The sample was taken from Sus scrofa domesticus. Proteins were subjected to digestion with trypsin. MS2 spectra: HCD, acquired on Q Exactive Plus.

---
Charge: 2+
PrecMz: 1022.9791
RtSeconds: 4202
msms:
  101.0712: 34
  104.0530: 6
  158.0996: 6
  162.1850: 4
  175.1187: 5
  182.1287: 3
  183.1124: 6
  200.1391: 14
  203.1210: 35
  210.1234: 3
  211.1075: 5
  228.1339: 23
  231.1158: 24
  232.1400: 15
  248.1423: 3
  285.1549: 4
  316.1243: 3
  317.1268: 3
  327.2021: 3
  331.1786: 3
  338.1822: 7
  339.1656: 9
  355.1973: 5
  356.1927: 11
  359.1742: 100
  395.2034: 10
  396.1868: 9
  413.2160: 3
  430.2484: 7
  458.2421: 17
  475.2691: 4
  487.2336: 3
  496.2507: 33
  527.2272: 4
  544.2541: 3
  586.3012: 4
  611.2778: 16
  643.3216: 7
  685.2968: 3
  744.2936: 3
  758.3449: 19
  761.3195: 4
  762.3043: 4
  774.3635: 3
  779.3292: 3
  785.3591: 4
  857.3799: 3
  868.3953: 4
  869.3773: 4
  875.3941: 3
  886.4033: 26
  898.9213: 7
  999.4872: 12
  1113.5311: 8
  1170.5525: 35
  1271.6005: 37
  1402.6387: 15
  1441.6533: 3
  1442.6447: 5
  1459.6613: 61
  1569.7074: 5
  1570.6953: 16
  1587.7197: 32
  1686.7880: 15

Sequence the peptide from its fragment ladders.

The precursor's neutral mass is 2043.944 Da, given m/z 1022.9791 and charge 2+.

y ions in order from the C-terminus, measured from water plus a proton (19.018):
y1 175.1187: +156.1009 = R
y2 232.1400: +57.0213 = G
y3 395.2034: +163.0634 = Y
y4 496.2507: +101.0473 = T
y5 611.2778: +115.0271 = D
y6 758.3449: +147.0671 = F
y7 886.4033: +128.0584 = Q
y8 999.4872: +113.0839 = L/I
y9 1113.5311: +114.0439 = N
y10 1170.5525: +57.0214 = G
y11 1271.6005: +101.0480 = T
y12 1402.6387: +131.0382 = M
y13 1459.6613: +57.0226 = G
y14 1587.7197: +128.0584 = Q
y15 1686.7880: +99.0683 = V
Last y -> MH+ (whole peptide): 358.16 = residues not identified by this step

b ladder, read from the N-terminal end, beginning with a proton (1.007):
b2 231.1158: +230.1085 = possibly E + T, or M + V
b3 359.1742: +128.0584 = Q
b4 458.2421: +99.0679 = V
b5 586.3012: +128.0591 = Q
b6 643.3216: +57.0204 = G
b7 774.3635: +131.0419 = M

Sequence with mass gaps: {230.1085}QVQGMTGNLQFDTYGR. Each L may be isoleucine.

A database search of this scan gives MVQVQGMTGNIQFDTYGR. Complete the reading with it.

The gap of 230.1085 is MV, calculated 230.109.
The whole peptide comes to 2043.951 Da, against 2043.944 measured.

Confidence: 0.99
Fragment ions:
mz,ion
101.0712,imm(Q)
104.0530,imm(M)
175.1187,y1
200.1391,VQ-CO internal
203.1210,a2
228.1339,VQ internal
231.1158,b2
232.1400,y2
285.1549,VQG internal
317.1268,QGM internal
327.2021,VQV internal
331.1786,a3
356.1927,QVQ internal
359.1742,b3
395.2034,y3
413.2160,QVQG internal
430.2484,a4
458.2421,b4
496.2507,y4
586.3012,b5
611.2778,y5
643.3216,b6
758.3449,y6
774.3635,b7
785.3591,y14-H2O++
868.3953,y7-H2O
869.3773,y7-NH3
886.4033,y7
898.9213,y16-H2O++
999.4872,y8
1113.5311,y9
1170.5525,y10
1271.6005,y11
1402.6387,y12
1441.6533,y13-H2O
1442.6447,y13-NH3
1459.6613,y13
1569.7074,y14-H2O
1570.6953,y14-NH3
1587.7197,y14
1686.7880,y15